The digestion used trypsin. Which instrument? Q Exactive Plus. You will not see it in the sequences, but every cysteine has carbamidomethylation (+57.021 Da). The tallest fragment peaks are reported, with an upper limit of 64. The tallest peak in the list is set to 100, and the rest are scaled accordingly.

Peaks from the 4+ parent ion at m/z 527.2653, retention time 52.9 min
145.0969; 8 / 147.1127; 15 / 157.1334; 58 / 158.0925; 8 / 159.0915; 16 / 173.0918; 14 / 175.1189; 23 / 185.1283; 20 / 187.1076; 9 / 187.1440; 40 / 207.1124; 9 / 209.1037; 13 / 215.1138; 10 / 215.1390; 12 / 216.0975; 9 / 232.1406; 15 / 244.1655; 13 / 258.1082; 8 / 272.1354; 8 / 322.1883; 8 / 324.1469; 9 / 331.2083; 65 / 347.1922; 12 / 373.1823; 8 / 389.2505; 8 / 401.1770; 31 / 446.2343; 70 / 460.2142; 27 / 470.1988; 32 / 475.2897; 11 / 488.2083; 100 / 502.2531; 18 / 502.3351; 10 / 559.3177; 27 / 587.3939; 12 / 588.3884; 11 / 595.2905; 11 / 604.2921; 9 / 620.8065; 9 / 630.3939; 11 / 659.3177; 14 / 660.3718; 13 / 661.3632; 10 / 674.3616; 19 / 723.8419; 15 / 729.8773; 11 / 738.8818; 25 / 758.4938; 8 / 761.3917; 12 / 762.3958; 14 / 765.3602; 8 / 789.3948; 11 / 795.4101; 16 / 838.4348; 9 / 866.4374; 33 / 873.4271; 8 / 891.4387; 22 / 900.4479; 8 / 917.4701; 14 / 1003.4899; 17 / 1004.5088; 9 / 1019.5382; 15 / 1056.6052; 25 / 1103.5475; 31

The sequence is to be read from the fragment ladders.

The precursor is at m/z 527.2653, its charge is 4+, and its neutral mass is 2105.032 Da.

y ladder from the C-terminus, baseline water + proton = 19.018:
y1 175.1189: +156.1011 = R
y2 232.1406: +57.0217 = G
y3 331.2083: +99.0677 = V
y4 446.2343: +115.0260 = D
y5 559.3177: +113.0834 = L/I
y6 660.3718: +101.0541 = T
y8 917.4701: +257.0983 = possibly A + W, or C(+57.02) + P, or E + Q (order not shown)
y9 1103.5475: +186.0774 = W
From the last y ion to the whole peptide (MH+): 1002.49 = a gap of unknown composition

b series | from N-terminus | start H+ (1.007):
b2 272.1354: +271.1281 = possibly D + R (order not shown)
b3 401.1770: +129.0416 = E
b4 488.2083: +87.0313 = S
b? 795.4101: +307.2018 = a gap of unknown composition
b? 866.4374: +71.0273 = A
b? 1003.4899: +137.0525 = H

What the steps support is <gap 271.1281>ES<gap 307.2018>AHW<gap 257.0983>TLDVGR; they leave the rest open. Each L may be isoleucine.

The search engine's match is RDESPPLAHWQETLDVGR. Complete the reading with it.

271.1281: RD, 271.128 by calculation
307.2018: PPL, 307.190 by calculation
257.0983: QE, 257.101 by calculation
Peptide mass: 2105.029 Da (calculated).

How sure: 99%
Peak annotations:
- 488.2083: b_4+
- 446.2343: y_4+
- 331.2083: y_3+
- 187.1440: internal-TL-CO
- 866.4374: b_8+
- 470.1988: b_4-H2O+
- 401.1770: b_3+
- 1103.5475: y_9+
- 460.2142: a_4+
- 559.3177: y_5+
- 175.1189: y_1+
- 502.2531: b_9++
- 1003.4899: b_9+
- 159.0915: immonium W
- 795.4101: b_7+
- 232.1406: y_2+
- 723.8419: b_12++
- 659.3177: b_11++
- 917.4701: y_8+
- 209.1037: internal-AH
- 660.3718: y_6+
- 761.3917: y_13++
- 215.1390: internal-TL
- 595.2905: b_10++
- 215.1138: y_2-NH3+
- 324.1469: internal-HW
- 620.8065: y_10++
- 272.1354: b_2+
- 158.0925: y_1-NH3+
- 322.1883: internal-LAH
- 258.1082: internal-QE
- 373.1823: a_3+
- 900.4479: y_8-NH3+
- 765.3602: b_13-H2O++
Looks chimeric with: ALQEALESQLKETADKAEK, 4+, precursor 526.28. Ions: y_1+ 147.1127, b_2+ 185.1283, y_3+ 347.1922, y_4+ 475.2897, y_7+ 762.3958, y_8+ 891.4387, y_9+ 1019.5382